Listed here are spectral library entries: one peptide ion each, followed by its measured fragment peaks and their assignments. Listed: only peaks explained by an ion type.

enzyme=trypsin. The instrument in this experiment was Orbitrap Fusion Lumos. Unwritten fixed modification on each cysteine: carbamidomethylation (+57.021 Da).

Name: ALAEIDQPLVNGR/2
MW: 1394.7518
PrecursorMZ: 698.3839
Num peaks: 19
157.133 35 a2
172.071 15 int(NG)
173.092 8 int(AE-CO)
175.119 20 y1
185.128 47 b2
201.087 26 int(AE)
232.141 7 y2
256.165 28 b3
314.171 18 int(LAE)
346.183 17 y3
385.209 28 b4
445.252 8 y4
655.389 100 y6
766.420 22 y7-NH3
783.447 55 y7
898.474 83 y8
1011.557 48 y9
1140.599 25 y10
1211.635 34 y11
Conf.: 0.99

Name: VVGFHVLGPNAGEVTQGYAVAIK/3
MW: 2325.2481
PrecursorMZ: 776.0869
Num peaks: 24
171.149 34 a2
173.128 15 int(VT-CO)
199.144 16 b2
201.123 31 int(VT)
212.103 16 int(PN)
230.114 19 int(TQ)
242.150 31 int(AVA)
260.197 17 y2
331.232 39 y3
430.303 23 y4
501.339 23 y5
540.291 40 b5
546.302 16 b11++
721.424 76 y7
752.445 64 b7
809.468 43 b8
832.455 29 y8-NH3
849.479 31 y8
950.526 100 y9
1020.561 30 b10
1049.591 38 y10
1091.595 19 b11
1148.613 29 b12
1277.663 65 b13
Conf.: 0.85

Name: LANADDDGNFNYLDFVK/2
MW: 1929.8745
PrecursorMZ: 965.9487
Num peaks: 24
157.133 81 a2
158.092 65 int(AN-CO)
185.128 82 b2
186.087 98 int(AN)
246.181 47 y2
257.124 25 int(ANA)
262.119 27 int(NF)
263.102 23 int(DF)
299.171 100 b3
370.208 21 b4
376.187 24 int(LDF)
392.182 25 int(YLD)
393.250 67 y3
508.275 98 y4
621.363 73 y5
784.423 49 y6
898.462 49 y7
1045.534 50 y8
1159.573 28 y9
1216.599 50 y10
1331.627 27 y11
1446.658 34 y12
1447.658 42 y12 M+1
1561.687 31 y13
Conf.: 0.99